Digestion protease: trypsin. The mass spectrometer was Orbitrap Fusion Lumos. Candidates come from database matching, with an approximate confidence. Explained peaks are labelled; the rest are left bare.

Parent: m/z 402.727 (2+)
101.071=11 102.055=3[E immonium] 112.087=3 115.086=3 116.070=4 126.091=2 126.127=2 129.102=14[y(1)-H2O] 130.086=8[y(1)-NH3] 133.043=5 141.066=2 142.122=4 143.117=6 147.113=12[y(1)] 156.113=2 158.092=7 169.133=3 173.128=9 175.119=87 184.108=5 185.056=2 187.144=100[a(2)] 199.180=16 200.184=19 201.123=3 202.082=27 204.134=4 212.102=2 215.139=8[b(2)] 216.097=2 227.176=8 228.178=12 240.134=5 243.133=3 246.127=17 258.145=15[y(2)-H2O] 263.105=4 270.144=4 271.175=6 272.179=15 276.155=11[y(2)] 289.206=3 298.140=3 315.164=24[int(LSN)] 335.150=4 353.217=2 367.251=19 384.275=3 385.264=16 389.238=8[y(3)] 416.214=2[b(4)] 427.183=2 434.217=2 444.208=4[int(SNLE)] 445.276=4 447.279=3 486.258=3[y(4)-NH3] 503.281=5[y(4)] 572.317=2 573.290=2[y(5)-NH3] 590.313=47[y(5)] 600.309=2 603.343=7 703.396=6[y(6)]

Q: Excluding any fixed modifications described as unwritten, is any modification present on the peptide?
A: No reportable modification.

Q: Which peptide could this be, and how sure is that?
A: TLSNLEK
Confidence: 0.99